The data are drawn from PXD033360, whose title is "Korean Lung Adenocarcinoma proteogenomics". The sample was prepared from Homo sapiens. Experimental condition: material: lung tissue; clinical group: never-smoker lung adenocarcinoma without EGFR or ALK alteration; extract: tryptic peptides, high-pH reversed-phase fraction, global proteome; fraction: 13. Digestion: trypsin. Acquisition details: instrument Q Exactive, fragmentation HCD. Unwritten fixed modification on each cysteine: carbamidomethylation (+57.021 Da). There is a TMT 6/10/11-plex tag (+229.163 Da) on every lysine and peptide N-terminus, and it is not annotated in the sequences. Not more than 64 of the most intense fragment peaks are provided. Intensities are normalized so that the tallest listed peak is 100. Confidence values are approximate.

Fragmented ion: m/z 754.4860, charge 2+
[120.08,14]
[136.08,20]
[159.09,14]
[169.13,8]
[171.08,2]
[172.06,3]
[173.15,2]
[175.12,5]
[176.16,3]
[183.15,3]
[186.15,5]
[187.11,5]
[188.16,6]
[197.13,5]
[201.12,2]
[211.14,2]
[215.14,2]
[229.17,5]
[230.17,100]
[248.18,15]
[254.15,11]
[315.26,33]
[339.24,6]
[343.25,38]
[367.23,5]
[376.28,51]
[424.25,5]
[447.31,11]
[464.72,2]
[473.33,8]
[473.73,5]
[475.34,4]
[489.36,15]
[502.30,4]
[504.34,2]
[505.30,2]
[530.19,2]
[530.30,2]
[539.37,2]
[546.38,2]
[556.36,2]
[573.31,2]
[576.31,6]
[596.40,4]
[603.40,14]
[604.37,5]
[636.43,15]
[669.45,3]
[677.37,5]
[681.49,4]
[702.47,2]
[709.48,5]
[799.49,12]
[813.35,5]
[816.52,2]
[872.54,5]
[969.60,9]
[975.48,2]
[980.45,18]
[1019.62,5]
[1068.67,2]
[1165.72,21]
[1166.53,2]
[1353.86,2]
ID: LPVGLYFIK
Estimated confidence: confident
Molecular formula: C70[13C]8H124N12[15N]2O15; Mass error: -0.3 ppm; Intensity explained: 67%; Bonds covered: 8 of 8; Source protein: Integrin alpha-4 (ITGA4, P13612); Location: 679-687; Measured neutral mass: 1506.957 Da
Labelled peaks: 120.08 (F immonium), 136.08 (Y immonium), 169.13 (internal PV-CO), 197.13 (internal PV), 230.17 (tag ion), 254.15 (internal PVG), 315.26 (a1), 343.25 (b1), 367.23 (internal PVGL), 376.28 (y1), 489.36 (y2), 530.30 (internal PVGLY), 539.37 (b3), 596.40 (b4), 636.43 (y3), 677.37 (internal PVGLYF), 681.49 (a5), 709.48 (b5), 799.49 (y4), 872.54 (b6), 969.60 (y6), 1019.62 (b7), 1068.67 (y7), 1165.72 (y8)